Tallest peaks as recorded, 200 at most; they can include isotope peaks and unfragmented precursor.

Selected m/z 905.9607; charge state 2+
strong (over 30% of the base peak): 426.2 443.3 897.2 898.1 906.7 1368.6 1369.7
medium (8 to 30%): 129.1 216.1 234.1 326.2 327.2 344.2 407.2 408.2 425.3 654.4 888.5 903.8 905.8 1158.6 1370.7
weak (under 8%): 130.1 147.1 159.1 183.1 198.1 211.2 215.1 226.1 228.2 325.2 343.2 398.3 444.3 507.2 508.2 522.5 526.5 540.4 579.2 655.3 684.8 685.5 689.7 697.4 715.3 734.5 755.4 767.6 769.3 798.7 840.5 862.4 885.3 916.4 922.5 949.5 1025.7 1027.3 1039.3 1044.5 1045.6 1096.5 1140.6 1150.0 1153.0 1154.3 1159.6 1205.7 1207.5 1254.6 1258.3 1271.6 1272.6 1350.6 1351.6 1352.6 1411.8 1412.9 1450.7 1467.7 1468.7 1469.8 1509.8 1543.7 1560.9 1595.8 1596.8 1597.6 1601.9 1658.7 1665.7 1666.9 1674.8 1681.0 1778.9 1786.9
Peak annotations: y1-H2O at 129.1, y1 at 147.1, imm. W at 159.1, b2-H2O at 198.1, b2 at 216.1, y2 at 234.1, b3-H2O at 326.2, b3 at 344.2, b4-H2O at 425.3, b4-NH3 at 426.2, b4 at 443.3, b4 isotope at 444.3, y4 at 507.2, b5 at 540.4, y5 at 654.4, y5 isotope at 655.3, y11++ at 684.8, y12++ at 734.5, b7 at 767.6, y6 at 769.3, precursor-H2O++ at 897.2, y7 at 916.4, b9-NH3 at 1025.7, y8 at 1044.5, b10-NH3 at 1140.6, y9 at 1158.6, y9 isotope at 1159.6, y10-NH3 at 1254.6, y10 at 1271.6, y10 isotope at 1272.6, y11-H2O at 1350.6, y11-NH3 at 1351.6, y11-NH3 isotope at 1352.6, y11 at 1368.6, y11 isotope at 1369.7, y12 at 1467.7, y12 isotope at 1468.7, y13 at 1595.8
Likeliest peptide: QSKVPLNQFDFSWSK 99%
Theoretical neutral mass: 1809.9050 Da
Precursor mass error: +1.0 ppm
Explained intensity: 55%
Protein: ATP-dependent RNA helicase DDX18 (Ddx18, Q8K363)
Position in protein: 533-547

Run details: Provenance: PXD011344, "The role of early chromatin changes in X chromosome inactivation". Organism(s): Mus musculus. Conditions of this sample: strain: TX1072 female embryonic stem cell line or derived clone; material: embryonic stem cell nuclear extract; extract: anti-FLAG immunoprecipitation, on-bead digest. Digestion protease: trypsin. Acquired on Orbitrap Fusion with HCD. Fragment m/z values are accurate only to about 0.5.